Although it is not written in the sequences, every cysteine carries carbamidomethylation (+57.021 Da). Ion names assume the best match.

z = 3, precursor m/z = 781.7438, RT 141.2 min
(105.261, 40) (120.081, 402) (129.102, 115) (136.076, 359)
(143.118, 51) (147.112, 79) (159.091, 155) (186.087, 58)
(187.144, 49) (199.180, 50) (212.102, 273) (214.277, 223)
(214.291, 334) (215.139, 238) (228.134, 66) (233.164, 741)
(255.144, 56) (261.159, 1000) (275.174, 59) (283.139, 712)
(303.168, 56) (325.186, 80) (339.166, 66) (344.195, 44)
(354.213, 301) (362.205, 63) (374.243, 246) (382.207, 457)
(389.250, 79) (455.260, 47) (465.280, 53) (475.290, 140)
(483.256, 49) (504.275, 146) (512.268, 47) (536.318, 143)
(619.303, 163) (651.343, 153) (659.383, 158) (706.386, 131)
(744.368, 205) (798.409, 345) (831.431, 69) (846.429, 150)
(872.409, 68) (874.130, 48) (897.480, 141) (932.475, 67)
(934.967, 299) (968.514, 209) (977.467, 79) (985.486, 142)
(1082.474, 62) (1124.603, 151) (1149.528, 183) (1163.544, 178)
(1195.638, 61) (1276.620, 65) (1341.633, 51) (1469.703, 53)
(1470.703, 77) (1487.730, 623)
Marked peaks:
* 147.112 = y1
* 389.250 = y3
* 504.275 = y4
* 619.303 = y5
* 846.429 = y7
* 977.467 = y8
* 1163.544 = y9
* 1276.620 = y10
* 1487.730 = y12
* 744.368 = y12^2
* 934.967 = y17^2
* 985.486 = y18^2
* 261.159 = b2
* 374.243 = b3
* 475.290 = b4
* 129.102 = y1-H2O
* 1469.703 = y12-H2O
* 1470.703 = y12-NH3
* 233.164 = a2
* 186.087 = int GGA
* 187.144 = int LT-CO
* 212.102 = int PN
* 215.139 = int LT
* 228.134 = int NI
* 283.139 = int PGGA
* 325.186 = int PNI
* 344.195 = int FLT-H2O
* 362.205 = int FLT
* 382.207 = int AVPN
* 120.081 = imm. F
* 159.091 = imm. W
Candidate peptides:
  IFLTPGGAVPNIWMNIDDNKK: firm
Modified residues: none
Elemental formula: C107H167N27O30S
Explained intensity: 65%
Protein: Spfh domain protein (NAMH_1558, B9L6F9)
Position in protein: 330-350
Neutral mass: 2342.210 Da
Stretches of unproven order: I1-F2, P5-V9, P10-N11, N15-I16, N19-K20

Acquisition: This sample is of Nautilia sp. PV-1 origin. The study examines how hydrostatic pressure affects protein expression in a piezophilic, thermophilic, chemolithoautotrophic deep-sea vent bacterium. Cells were grown in a high-pressure continuous culture at high pressure (20 MPa) and low pressure, and in low-pressure batch culture, and compared by label-free spectral-counting proteomics with two biological and two technical replicates. Sample conditions: strain: PV-1; material: cells; genome: NZ_CP026530. Digestion was done with trypsin. What were the spectra measured on? Q Exactive HF.